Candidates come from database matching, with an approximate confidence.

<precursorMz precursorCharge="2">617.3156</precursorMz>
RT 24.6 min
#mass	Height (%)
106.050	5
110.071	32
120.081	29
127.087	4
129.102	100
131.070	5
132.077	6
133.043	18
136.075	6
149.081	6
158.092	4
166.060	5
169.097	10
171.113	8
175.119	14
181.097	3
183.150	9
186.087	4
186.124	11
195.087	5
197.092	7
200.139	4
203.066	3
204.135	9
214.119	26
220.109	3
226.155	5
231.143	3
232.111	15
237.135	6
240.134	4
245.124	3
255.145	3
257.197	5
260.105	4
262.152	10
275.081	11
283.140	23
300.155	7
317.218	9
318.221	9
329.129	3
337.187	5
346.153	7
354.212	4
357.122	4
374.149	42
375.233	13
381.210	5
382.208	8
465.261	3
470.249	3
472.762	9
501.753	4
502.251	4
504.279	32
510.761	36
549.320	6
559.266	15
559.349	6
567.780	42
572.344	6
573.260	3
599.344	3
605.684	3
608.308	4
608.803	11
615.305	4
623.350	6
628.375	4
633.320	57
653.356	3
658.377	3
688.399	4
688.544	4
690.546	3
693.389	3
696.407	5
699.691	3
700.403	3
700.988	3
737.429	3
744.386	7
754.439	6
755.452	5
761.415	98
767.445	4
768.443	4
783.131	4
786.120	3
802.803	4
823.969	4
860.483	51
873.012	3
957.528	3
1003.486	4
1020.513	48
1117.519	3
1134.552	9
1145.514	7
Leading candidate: VNC(cam)VKEEISR
Reliability: 0.99
Close rivals: none in contention
PTMs: carbamidomethylation on C3
Precursor error: -1.4 ppm
Explained intensity: 56%
Bond coverage: 9 of 9
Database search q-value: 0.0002
Protein's organism: Homo sapiens
Order taken from the database: none
Explained peaks: Imm-C(cam) = 133.04 | y(1)-NH3 = 158.09 | y(1) = 175.12 | a(2) = 186.12 | b(2)-NH3 = 197.09 | b(2) = 214.12 | internal C(cam)V-CO = 232.11 | y(2)-NH3 = 245.12 | internal C(cam)V = 260.11 | y(2) = 262.15 | internal NC(cam) = 275.08 | a(3) = 346.15 | b(3)-NH3 = 357.12 | b(3) = 374.15 | y(3) = 375.23 | y(6) 2+ = 381.21 | y(8)-H2O 2+ = 501.75 | y(8)-NH3 2+ = 502.25 | y(4) = 504.28 | y(8) 2+ = 510.76 | y(9)-NH3 2+ = 559.27 | y(9) 2+ = 567.78 | prec-H2O 2+ = 608.31 | prec-NH3 2+ = 608.80 | y(5)-H2O = 615.31 | y(5) = 633.32 | y(6)-NH3 = 744.39 | y(6) = 761.42 | y(7) = 860.48 | y(8)-NH3 = 1003.49 | y(8) = 1020.51 | y(9) = 1134.55

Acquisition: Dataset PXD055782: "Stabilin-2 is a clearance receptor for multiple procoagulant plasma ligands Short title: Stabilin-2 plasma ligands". The origin of the sample is Homo sapiens. The digestion used trypsin. Note that the data were acquired on Q Exactive with HCD fragmentation.